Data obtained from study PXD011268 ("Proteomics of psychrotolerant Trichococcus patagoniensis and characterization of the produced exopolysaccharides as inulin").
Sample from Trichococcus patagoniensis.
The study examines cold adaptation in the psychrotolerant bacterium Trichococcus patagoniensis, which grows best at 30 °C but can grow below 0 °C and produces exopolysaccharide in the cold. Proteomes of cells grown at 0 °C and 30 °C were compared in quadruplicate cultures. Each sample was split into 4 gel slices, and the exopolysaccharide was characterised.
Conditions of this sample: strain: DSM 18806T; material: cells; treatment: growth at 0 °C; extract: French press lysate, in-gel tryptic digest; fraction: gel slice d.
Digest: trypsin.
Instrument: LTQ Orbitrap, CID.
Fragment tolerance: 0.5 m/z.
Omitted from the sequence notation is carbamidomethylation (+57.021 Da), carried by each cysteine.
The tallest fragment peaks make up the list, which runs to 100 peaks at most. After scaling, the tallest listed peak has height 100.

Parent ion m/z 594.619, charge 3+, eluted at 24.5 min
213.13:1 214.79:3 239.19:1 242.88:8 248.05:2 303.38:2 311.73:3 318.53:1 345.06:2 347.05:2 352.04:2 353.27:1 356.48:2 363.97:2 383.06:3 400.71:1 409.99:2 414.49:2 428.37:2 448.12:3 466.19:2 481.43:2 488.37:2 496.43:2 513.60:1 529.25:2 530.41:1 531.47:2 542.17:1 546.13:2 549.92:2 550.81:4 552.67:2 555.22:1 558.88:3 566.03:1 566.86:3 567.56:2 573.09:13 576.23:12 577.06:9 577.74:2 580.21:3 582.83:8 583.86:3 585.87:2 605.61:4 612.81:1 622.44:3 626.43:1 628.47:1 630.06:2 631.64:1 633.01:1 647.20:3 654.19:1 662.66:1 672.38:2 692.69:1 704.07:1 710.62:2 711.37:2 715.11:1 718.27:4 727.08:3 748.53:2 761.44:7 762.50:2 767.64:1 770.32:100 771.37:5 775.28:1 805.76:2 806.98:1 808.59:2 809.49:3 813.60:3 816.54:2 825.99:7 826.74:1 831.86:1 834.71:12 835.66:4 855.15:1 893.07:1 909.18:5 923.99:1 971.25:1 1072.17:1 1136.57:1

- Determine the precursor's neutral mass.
  (m/z − 1.00728) × 3 = 1780.835 Da.

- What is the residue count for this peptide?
  Number of residues: 15.

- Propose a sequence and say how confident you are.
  {"LESENHYFDNTIATK": "99%"}

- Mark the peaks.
  770.32 y13++; 573.09 b5; 834.71 y14++; 242.88 b2; 909.18 y8; 647.20 y6

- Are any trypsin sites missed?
  No, none.

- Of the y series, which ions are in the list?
  y6, y8, y13 and y14.